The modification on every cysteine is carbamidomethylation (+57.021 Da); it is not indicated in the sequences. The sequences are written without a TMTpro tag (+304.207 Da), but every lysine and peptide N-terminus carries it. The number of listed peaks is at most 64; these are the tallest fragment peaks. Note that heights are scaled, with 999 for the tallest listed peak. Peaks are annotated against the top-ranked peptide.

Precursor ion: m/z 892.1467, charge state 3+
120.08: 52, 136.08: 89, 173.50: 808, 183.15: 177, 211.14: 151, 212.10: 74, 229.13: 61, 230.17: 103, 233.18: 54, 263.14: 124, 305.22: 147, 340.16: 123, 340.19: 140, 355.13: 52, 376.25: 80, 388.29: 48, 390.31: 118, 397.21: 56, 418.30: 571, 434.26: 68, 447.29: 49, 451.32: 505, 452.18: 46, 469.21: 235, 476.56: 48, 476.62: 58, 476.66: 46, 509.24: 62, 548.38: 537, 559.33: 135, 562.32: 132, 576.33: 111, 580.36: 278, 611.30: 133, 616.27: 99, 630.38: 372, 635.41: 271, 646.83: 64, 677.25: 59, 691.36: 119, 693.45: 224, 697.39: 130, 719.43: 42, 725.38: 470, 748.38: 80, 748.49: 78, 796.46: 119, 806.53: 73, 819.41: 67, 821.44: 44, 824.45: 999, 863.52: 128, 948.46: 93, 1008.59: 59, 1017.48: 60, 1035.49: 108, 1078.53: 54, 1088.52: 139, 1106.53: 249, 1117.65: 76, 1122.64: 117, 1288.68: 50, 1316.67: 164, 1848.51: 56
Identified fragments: y1 = 451.32 | y2 = 580.36 | y3 = 693.45 | y4 = 806.53 | y6 = 1008.59 | y7 = 1122.64 | b1 = 434.26 | b2 = 562.32 | b3 = 725.38 | b4 = 824.45 | a3 = 697.39 | a4 = 796.46 | int PNQ = 340.16 | int PNQE = 469.21 | int PNQEF = 616.27 | immonium F = 120.08 | immonium Y = 136.08 | intact tag = 305.22
Putative IDs: {"EQYVPNQEFINSDLLEK": "near certain"}
Modified residues: only the fixed ones | Formula: C108[13C]14H190N24[15N]4O38 | Calculated mass: 2673.4147 Da | Precursor error: +1.3 ppm | Share of listed intensity explained: 39% | Bond coverage: 10 of 16 | Source protein: Arylamine N-acetyltransferase 2 (Nat2, P50295) | Position in protein: 167-183 | Taxon: Mus musculus | Measured neutral mass: 2673.418 Da | Order taken from the database: P5-I10, S12-D13

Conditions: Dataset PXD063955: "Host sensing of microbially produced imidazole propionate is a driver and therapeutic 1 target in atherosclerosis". Sample organism: Mus musculus. The protease used was trypsin. Recorded with HCD fragmentation (instrument: Orbitrap Fusion).